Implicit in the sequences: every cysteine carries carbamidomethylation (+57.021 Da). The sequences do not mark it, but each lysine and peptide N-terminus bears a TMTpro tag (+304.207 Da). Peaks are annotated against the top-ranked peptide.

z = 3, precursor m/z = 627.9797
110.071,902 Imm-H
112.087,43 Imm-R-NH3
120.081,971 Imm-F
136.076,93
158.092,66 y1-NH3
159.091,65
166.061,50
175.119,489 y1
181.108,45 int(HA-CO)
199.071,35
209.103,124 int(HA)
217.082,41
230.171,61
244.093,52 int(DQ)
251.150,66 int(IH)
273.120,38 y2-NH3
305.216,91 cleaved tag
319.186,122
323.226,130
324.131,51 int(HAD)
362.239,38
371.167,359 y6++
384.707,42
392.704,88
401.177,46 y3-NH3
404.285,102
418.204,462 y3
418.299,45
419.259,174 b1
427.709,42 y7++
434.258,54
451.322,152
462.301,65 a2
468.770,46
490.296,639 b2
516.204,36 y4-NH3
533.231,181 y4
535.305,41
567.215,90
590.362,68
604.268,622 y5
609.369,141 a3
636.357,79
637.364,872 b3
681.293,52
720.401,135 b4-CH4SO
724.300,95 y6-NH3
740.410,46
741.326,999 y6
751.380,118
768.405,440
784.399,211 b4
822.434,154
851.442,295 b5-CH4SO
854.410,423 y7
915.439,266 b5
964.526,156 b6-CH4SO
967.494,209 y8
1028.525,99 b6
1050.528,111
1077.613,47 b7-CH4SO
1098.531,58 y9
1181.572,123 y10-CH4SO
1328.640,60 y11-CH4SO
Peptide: NAFM[+15.9949]MLIHADQDR [70%]; NAFMM[+15.9949]LIHADQDR [30%]
The doubt is over which residue is modified.
Protein match: Coatomer subunit beta (COPB1, P53618); Location: 192-204; Protein's organism: Homo sapiens; Observed mass: 1880.917 Da

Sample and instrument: Sampled organism(s): Homo sapiens. The sample: material: cells. Digestion of the proteins employed trypsin. How were the ions fragmented? By HCD.